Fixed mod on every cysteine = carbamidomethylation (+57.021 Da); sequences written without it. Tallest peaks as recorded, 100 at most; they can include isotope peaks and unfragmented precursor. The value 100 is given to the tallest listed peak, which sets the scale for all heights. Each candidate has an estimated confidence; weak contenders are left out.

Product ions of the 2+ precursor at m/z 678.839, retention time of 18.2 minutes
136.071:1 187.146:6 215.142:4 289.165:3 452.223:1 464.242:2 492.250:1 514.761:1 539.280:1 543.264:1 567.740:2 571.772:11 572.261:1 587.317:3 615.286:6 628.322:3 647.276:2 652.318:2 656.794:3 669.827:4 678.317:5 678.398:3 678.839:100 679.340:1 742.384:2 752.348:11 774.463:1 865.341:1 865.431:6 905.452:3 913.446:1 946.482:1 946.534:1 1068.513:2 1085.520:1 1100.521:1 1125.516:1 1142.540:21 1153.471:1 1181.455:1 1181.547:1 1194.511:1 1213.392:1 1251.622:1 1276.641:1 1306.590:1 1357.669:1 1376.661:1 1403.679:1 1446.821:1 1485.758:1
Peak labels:
a2: 187.146
b2: 215.142
y3: 289.165
y4: 452.223
b5: 492.250
y8++: 514.761
y9++: 543.264
y10++: 571.772
b6-H2O: 587.317
y5: 615.286
y11++: 628.322
p-H2O++: 669.827
p++: 678.839
p++ iso1: 679.340
b7: 742.384
y6: 752.348
y7: 865.431
b8: 905.452
b9: 1068.513
y9: 1085.520
b10: 1125.516
y10: 1142.540
Possible identities:
1) TLGGYLHYYGRG [very high, 99%]
PTMs: none | Monoisotopic mass: 1355.6622 Da | Intensity explained: 85% | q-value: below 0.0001 | Order not shown by the fragments: R11-G12

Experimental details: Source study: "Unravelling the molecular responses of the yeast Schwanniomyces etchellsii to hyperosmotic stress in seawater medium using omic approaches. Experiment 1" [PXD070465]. Experimental condition: organism: Schwanniomyces etchellsii; strain: CECT 11406; material: yeast cells. The protease used was trypsin. The spectra were recorded on TripleTOF 6600+.